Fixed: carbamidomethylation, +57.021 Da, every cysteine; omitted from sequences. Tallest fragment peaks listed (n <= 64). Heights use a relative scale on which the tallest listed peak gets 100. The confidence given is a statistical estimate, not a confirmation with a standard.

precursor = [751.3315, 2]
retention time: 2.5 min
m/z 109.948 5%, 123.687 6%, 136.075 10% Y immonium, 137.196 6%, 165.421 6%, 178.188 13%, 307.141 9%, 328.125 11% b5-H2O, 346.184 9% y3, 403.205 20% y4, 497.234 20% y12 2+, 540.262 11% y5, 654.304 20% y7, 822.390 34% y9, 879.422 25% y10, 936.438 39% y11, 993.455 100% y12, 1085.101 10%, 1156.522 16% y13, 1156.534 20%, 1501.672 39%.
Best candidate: SSGGGYGGGPAGGHGGNR, almost certain
Mods: none
Molecular formula: C59H88N24O23
Monoisotopic mass: 1500.6454 Da
Explained intensity: 74%
Bond coverage: 9 of 17
Residues the ladder does not order: S1-G5, P10-A11, G16-R18

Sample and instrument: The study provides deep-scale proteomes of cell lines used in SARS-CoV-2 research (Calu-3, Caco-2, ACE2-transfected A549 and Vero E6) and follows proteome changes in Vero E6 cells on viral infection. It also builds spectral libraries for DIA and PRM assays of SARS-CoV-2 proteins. Digest: trypsin. The instrument was Orbitrap Fusion Lumos.